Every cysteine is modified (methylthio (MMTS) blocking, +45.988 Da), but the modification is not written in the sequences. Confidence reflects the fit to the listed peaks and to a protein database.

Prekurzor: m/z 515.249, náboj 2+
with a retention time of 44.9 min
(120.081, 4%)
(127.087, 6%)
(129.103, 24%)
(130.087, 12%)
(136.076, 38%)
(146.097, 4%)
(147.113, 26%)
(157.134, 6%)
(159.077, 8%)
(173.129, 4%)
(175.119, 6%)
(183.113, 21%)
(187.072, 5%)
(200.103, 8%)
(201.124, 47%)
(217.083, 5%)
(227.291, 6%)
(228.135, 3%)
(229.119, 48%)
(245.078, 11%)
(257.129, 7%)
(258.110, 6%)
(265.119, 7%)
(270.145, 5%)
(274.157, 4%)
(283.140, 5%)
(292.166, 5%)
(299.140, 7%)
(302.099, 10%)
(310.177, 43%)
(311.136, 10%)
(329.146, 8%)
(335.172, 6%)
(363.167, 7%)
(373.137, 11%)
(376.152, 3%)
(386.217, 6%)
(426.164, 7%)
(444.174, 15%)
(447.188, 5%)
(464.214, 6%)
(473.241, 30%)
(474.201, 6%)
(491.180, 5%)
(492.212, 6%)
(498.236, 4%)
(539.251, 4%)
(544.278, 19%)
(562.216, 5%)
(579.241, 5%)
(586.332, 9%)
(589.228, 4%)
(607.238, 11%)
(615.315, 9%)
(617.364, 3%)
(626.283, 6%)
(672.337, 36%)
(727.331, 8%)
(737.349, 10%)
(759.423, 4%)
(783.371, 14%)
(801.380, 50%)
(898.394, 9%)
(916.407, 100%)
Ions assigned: 147.113 y1 +K, 310.177 y2 +Y, 473.241 y3 +Y, 544.278 y4 +A, 615.315 y5 +A, 672.337 y6 +G, 801.380 y7 +E, 916.407 y8 +D, 229.119 b2 +ID, 129.103 y1-H2O, 130.087 y1-NH3, 292.166 y2-H2O, 783.371 y7-H2O, 898.394 y8-H2O, 539.251 b6-H2O, 201.124 a2, 159.077 int. EG-CO, 187.072 int. EG, 200.103 int. GAA, 217.083 int. DE-CO, 245.078 int. DE, 258.110 int. EGA, 302.099 int. DEG, 329.146 int. EGAA, 363.167 int. GAAY, 373.137 int. DEGA, 136.076 imm(Y)
Plausible peptides: {"IDEGAAYYK": "99%"}
Mods: none
Molecular formula: C47H68N10O16
Calculated monoisotopic mass: 1028.4815 Da
Precursor neutral mass: 1028.483 Da
Stretches of unproven order: none

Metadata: Taxonomy: Arabidopsis thaliana. Sample conditions: strain: Col-0; material: seedlings, 7-day-old; extract: streptavidin pull-down of biotinylated proteins, on-bead trypsin digest. Digestion of the proteins employed trypsin. Acquisition: HCD on Orbitrap Exploris 480.